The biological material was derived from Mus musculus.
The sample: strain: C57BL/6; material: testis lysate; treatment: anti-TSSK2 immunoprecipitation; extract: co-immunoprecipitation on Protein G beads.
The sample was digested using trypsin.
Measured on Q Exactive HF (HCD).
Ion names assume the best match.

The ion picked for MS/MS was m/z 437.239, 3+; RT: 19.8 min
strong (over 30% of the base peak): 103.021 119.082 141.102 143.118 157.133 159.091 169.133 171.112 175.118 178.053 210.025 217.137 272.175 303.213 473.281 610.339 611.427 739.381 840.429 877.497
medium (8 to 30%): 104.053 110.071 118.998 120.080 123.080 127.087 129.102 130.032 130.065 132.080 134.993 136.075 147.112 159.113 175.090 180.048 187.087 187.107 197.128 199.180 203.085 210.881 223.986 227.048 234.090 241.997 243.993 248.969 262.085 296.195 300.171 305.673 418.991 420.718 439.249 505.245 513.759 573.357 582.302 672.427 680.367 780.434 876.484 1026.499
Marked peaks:
imm(H)	110.07
a2+	143.12
imm(W)	159.09
b2+	171.11
y1+	175.12
y5++	305.67
y7++	420.72
y4+	473.28
y8-NH3++	505.25
y8++	513.76
y5+	610.34
y6+	739.38
y7+	840.43
y8+	1026.50
Best candidate: VALWTEHGQLR (prob. 0.99)
PTMs: none; Share of listed intensity explained: 35%; Backbone bonds with an ion: 7 of 10; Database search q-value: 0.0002; Protein: Beta/gamma crystallin domain-containing protein 3 (Crybg3, Q80W49)